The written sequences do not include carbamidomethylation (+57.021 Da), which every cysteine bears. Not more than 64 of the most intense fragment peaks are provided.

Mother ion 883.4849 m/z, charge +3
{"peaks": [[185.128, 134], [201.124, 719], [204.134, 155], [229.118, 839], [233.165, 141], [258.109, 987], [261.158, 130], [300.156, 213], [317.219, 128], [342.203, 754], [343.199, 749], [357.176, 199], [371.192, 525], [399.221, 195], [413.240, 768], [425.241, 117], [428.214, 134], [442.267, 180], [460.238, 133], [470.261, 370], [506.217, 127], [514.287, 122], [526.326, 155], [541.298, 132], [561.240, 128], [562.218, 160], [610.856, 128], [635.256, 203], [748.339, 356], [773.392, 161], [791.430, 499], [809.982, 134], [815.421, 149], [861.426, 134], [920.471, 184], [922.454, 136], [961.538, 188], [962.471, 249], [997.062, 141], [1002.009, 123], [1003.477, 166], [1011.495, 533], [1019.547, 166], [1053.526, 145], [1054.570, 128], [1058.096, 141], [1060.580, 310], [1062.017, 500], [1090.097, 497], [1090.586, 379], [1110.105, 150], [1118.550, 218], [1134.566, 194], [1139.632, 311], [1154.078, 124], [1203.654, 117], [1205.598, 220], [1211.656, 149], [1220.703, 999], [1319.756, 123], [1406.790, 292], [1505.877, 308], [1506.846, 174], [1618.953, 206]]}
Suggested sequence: AADIVADAGM(+15.99)VIVSVPIHVTEQVIGK 99%
Elemental formula: C117H198N30O37S
Intensity explained: 42%
Source protein: T-protein (tyrA, P07023)
Species: Escherichia coli
Stretches of unproven order: A1-D3, G9-V11, P16-V23, G25-K26
Explained peaks: 204.13: y2 | 317.22: y3 | 1220.70: y11 | 610.86: y11++ | 1319.76: y12 | 1406.79: y13 | 1505.88: y14 | 1618.95: y15 | 809.98: y15++ | 961.54: y18++ | 997.06: y19++ | 1054.57: y20++ | 1090.10: y21++ | 1139.63: y22++ | 258.11: b3 | 371.19: b4 | 470.26: b5 | 541.30: b6 | 1058.10: y21-CH4SO++ | 343.20: a4 | 442.27: a5 | 300.16: int. ADI | 357.18: int. EQV | 399.22: int. ADIV

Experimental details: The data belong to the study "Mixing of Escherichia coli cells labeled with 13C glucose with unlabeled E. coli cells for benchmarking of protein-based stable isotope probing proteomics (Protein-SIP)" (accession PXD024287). Taxon: Escherichia coli. Experimental condition: strain: K-12; material: cell pellet; medium: M9 minimal medium with glucose. The digest was prepared with trypsin. Spectra were acquired by HCD fragmentation; the instrument was Q Exactive Plus.